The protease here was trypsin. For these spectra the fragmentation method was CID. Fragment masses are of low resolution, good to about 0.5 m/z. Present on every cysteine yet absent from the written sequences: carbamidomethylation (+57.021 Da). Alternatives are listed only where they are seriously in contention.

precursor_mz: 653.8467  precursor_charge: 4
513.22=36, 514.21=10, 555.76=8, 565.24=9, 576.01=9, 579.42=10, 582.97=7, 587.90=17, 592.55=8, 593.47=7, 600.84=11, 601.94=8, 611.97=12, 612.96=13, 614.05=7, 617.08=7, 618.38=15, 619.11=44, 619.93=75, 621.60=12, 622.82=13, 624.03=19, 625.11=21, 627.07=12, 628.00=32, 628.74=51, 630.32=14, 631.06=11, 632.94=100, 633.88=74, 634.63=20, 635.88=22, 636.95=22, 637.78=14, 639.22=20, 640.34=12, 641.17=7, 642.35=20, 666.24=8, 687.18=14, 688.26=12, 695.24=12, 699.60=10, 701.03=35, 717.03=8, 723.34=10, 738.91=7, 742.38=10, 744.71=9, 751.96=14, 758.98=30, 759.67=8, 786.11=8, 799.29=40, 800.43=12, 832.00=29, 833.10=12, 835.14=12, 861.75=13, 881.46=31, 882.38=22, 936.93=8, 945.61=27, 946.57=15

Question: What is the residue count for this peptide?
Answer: 23 amino acid residues.

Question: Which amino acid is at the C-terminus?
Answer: Residue: lysine (K).

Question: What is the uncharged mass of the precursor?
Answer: That works out to 2611.358 Da: (m/z − 1.00728) × 4.

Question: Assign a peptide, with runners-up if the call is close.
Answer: RSGLVPIQVCEMLSKPSIFHDAK, 99%

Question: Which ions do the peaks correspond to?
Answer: b5 at 513.22 | b5 M+1 at 514.21 | b10(2+) at 555.76 | y18(3+) at 701.03 | b7 at 723.34 | b13(2+) at 742.38 | y13(2+) at 751.96 | b14(2+) at 786.11 | b21(3+) at 799.29 | y14(2+) at 832.00 | y15(2+) at 881.46 | y16(2+) at 945.61

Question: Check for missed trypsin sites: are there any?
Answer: Missed cleavages: 1; C-terminal to R1.

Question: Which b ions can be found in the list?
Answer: b5, b7, b10, b13, b14 and b21.

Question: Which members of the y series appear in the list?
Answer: y13, y14, y15, y16 and y18.